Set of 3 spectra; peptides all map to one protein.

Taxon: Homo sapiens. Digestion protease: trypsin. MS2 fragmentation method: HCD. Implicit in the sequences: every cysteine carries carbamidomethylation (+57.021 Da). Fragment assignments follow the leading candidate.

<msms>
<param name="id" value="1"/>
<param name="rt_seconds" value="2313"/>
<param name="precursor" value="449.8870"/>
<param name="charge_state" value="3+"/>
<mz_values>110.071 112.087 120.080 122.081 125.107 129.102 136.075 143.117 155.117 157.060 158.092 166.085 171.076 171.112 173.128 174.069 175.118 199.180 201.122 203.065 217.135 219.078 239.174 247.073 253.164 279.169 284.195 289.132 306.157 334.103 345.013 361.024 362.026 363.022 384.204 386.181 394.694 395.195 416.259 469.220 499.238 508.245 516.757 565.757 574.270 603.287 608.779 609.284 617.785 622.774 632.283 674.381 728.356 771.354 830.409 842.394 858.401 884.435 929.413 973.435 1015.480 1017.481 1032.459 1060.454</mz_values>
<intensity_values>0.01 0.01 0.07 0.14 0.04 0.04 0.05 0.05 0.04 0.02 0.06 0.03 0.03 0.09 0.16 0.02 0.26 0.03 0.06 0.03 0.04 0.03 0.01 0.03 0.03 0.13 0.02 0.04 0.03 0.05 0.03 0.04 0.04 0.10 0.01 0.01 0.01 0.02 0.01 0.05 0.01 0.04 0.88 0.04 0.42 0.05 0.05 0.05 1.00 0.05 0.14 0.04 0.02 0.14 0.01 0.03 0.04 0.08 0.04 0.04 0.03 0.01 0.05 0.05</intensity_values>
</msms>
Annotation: 175.118 (y1); 306.157 (y2); 469.220 (y3); 632.283 (y4); 394.694 (y5(2+)); 516.757 (y7(2+)); 574.270 (y8(2+)); 617.785 (y9(2+)); 201.122 (b2); 158.092 (y1-NH3); 289.132 (y2-NH3); 771.354 (y5-NH3); 386.181 (y5-NH3(2+)); 884.435 (y6-NH3); 1015.480 (y7-NH3); 508.245 (y7-NH3(2+)); 565.757 (y8-NH3(2+)); 608.779 (y9-H2O(2+)); 173.128 (a2); 203.065 (SD internal); 219.078 (DM-CO internal); 247.073 (DM internal); 334.103 (SDM internal); 112.087 (imm. R-NH3); 136.075 (imm. Y); 609.284 (y9-H2O(2+)+i)
Proposed peptide: LSDMLRYYMR
P(correct): 0.99

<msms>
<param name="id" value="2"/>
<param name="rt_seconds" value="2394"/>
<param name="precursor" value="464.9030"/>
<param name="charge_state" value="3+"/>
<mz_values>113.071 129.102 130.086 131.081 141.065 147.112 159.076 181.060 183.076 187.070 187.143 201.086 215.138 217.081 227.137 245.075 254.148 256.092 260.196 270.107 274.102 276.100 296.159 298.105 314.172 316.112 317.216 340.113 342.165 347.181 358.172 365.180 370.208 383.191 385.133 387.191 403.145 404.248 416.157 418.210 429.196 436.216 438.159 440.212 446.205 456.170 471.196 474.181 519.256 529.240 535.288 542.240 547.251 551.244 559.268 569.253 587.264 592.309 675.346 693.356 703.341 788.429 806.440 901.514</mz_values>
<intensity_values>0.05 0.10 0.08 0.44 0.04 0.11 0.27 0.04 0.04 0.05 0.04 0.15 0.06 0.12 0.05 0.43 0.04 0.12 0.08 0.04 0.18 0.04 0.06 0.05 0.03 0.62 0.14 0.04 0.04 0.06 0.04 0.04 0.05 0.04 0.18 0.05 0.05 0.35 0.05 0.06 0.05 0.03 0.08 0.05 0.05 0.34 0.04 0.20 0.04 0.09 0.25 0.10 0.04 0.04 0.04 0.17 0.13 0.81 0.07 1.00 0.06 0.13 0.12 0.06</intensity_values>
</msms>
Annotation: 147.112 (y1); 260.196 (y2); 317.216 (y3); 404.248 (y4); 535.288 (y5); 592.309 (y6); 693.356 (y7); 347.181 (y7(2+)); 806.440 (y8); 159.076 (b2); 274.102 (b3); 403.145 (b4); 474.181 (b5); 587.264 (b6); 129.102 (y1-H2O); 130.086 (y1-NH3); 675.346 (y7-H2O); 788.429 (y8-H2O); 901.514 (y9-H2O); 141.065 (b2-H2O); 256.092 (b3-H2O); 385.133 (b4-H2O); 456.170 (b5-H2O); 569.253 (b6-H2O); 131.081 (a2); 559.268 (a6); 183.076 (EA-H2O internal); 187.070 (AD internal); 187.143 (IT-CO internal); 201.086 (EA internal); 215.138 (IT internal); 217.081 (DE-CO internal); 245.075 (DE internal); 276.100 (GMS internal); 296.159 (EAL-H2O internal); 314.172 (EAL internal); 316.112 (ADE internal); 429.196 (DEAL internal)
Proposed peptide: SADEALITGMSGLK
P(correct): 0.99

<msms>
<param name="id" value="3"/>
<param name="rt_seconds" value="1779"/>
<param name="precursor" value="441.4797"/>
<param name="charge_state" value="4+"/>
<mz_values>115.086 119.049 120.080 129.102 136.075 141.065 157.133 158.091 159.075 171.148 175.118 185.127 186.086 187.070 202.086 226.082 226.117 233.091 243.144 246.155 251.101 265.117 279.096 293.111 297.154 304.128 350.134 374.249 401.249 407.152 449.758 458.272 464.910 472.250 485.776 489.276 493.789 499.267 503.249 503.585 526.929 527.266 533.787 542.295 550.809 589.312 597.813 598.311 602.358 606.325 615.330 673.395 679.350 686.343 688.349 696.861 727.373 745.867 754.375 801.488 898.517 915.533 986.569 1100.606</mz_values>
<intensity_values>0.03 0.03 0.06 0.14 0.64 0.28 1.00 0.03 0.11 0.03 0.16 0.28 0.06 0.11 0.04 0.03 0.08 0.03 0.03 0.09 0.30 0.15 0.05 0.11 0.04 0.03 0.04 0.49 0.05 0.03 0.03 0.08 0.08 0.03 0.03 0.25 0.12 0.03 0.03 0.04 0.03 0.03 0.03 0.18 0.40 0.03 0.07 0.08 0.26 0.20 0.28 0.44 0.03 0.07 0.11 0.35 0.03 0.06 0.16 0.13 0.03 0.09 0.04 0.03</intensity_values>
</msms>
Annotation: 175.118 (y1); 246.155 (y2); 374.249 (y3); 489.276 (y4); 602.358 (y5); 673.395 (y6); 801.488 (y7); 401.249 (y7(2+)); 915.533 (y8); 458.272 (y8(2+)); 986.569 (y9); 493.789 (y9(2+)); 1100.606 (y10); 550.809 (y10(2+)); 615.330 (y11(2+)); 696.861 (y12(2+)); 464.910 (y12(3+)); 754.375 (y13(2+)); 503.249 (y13(3+)); 526.929 (y14(3+)); 185.127 (b2); 158.091 (y1-NH3); 472.250 (y4-NH3); 449.758 (y8-NH3(2+)); 542.295 (y10-NH3(2+)); 606.325 (y11-H2O(2+)); 688.349 (y12-NH3(2+)); 745.867 (y13-NH3(2+)); 157.133 (a2); 159.075 (AD-CO internal); 186.086 (NA internal); 187.070 (AD internal); 243.144 (NK internal); 251.101 (DY-CO internal); 265.117 (YE-CO internal); 279.096 (DY internal); 293.111 (YE internal); 350.134 (ADY internal); 407.152 (YEN internal); 136.075 (imm. Y); 503.585 (y13(3+)+i); 527.266 (y14(3+)+i)
Proposed peptide: ALADYENANKALDKAR
P(correct): 0.99

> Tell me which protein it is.
Sorting nexin-32 (SNX32, Q86XE0).

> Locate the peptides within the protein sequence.
SADEALITGMSGLK (188-201), LSDMLRYYMR (289-298), ALADYENANKALDKAR (313-328).

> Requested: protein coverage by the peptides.
40 out of 403 residues (10%).